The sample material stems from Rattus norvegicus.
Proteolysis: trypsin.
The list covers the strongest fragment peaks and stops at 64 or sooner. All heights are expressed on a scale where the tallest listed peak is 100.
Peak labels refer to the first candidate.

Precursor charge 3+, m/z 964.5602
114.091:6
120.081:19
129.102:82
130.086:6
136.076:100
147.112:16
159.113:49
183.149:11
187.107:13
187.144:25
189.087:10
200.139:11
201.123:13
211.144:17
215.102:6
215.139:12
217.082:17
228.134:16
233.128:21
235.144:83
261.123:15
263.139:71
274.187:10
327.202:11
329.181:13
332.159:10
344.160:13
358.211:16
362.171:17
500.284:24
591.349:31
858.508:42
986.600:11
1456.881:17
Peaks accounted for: imm. Y (136.076), a2 (235.144), y1-H2O (129.102), b2 (263.139), y8 (858.508), y5 (591.349), internal TL-CO (187.144), internal PY-CO (233.128), imm. F (120.081), y13 (1456.881), internal PYT (362.171), internal PL (211.144), internal LN (228.134), b3-H2O (358.211), y1 (147.112), internal PY (261.123), internal TLN (329.181), internal PYT-H2O (344.160), internal LS (201.123), internal TL (215.139), internal LN-CO (200.139), internal NLV (327.202), y9 (986.600), internal PL-CO (183.149), internal PFS (332.159), y1-NH3 (130.086)
Sequence: YVLSPYTLNLVATPLFLKPGIPFSIK
Probability correct: 60%
Could also be: other (40%)
Neutral mass: 2890.659 Da